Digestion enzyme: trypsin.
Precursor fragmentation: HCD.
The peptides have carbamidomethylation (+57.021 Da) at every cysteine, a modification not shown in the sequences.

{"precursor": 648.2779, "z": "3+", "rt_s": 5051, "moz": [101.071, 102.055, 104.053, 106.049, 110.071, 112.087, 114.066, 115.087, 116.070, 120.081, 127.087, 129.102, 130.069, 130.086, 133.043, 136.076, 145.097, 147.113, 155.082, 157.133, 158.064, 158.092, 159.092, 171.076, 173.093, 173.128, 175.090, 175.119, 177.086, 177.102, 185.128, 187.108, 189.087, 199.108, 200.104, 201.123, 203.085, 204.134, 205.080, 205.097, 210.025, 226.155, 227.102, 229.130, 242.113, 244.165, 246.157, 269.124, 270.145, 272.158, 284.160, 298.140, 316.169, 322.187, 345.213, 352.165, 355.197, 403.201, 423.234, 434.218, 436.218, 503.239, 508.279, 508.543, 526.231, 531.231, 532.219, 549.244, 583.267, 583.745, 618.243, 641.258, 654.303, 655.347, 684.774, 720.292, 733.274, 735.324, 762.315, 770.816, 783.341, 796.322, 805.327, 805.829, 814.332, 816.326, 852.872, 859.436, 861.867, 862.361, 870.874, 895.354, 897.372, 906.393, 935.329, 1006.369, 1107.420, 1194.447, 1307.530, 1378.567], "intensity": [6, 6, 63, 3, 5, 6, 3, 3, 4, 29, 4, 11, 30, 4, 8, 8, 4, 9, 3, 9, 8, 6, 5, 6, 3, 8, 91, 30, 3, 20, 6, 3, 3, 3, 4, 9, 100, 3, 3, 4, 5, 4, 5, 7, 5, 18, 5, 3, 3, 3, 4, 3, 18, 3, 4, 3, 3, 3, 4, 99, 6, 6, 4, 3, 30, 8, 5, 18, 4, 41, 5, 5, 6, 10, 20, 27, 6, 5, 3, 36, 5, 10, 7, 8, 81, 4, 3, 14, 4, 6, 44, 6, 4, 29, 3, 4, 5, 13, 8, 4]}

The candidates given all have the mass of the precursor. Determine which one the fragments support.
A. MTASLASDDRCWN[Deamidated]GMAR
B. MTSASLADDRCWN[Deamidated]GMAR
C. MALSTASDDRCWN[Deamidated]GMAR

Answer C: MALSTASDDRCWN[Deamidated]GMAR.

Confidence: near certain, 99%
Fragment assignments:
203.085  b2
434.218  y4
175.090  a2
814.332  y14++
104.053  imm M
870.874  y15++
583.745  y9++
770.816  y13++
175.119  y1
526.231  y8++
906.393  y16++
720.292  y12++
684.774  y11++
316.169  b3
549.244  y5
157.133  int. AL-CO
201.123  int. LS
133.043  imm C(cam)
173.128  int. LS-CO
805.829  y14-H2O++ isotope
229.130  y2-NH3
805.327  y14-H2O++
112.087  imm R-NH3
862.361  y15-NH3++
185.128  int. AL
158.092  y1-NH3
171.076  int. ST-H2O
895.354  y7
641.258  y10++
159.092  imm W
246.157  y2
532.219  y5-NH3
735.324  y6
618.243  int. DRCW
145.097  int. TA-CO
861.867  y15-H2O++
173.093  int. TA
272.158  int. ALS
155.082  int. TA-H2O
189.087  int. ST
403.201  b4